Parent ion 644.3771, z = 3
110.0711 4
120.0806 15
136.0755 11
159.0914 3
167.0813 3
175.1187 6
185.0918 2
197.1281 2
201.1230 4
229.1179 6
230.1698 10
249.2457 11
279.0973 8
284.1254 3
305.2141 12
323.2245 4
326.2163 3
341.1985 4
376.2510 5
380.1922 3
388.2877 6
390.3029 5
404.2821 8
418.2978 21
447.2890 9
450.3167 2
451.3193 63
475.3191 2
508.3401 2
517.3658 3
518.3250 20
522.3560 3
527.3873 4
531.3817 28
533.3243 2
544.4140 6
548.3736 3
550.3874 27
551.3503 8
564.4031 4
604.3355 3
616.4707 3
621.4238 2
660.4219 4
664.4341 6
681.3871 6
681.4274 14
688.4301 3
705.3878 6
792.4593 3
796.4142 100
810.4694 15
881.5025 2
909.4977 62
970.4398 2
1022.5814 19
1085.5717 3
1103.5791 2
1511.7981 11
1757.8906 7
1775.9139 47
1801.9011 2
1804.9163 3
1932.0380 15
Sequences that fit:
#1 [+304.2071]-AAAYDLLVEMVK[+304.2071] | near certain, 99%
Elemental formula: C76[13C]14H149N15[15N]4O24S; Calculated monoisotopic mass: 1930.1095 Da; Error: +0.0 ppm; Share of listed intensity explained: 56%; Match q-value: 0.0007; Protein match: Ubiquitin carboxyl-terminal hydrolase 34 (Usp34, Q6ZQ93); Residues whose order the peaks leave open: none
Annotated peaks: b5 = 796.4142; y1 = 451.3193; b6 = 909.4977; y2 = 550.3874; b3 = 518.3250; b7 = 1022.5814; y4 = 810.4694; y3 = 681.4274; intact tag = 305.2141; Y immonium = 136.0755; b2 = 447.2890; YD internal = 279.0973; DL internal = 229.1179; b4 = 681.3871; b1 = 376.2510; DL-CO internal = 201.1230; y4-H2O = 792.4593; a6 = 881.5025

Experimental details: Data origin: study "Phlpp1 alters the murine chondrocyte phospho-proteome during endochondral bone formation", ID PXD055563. The material is from Mus musculus. Recorded for this sample: material: chondrocytes; extract: total protein (unenriched); fraction: 12. Proteins were subjected to digestion with trypsin. Instrument for these spectra: Orbitrap Fusion Lumos.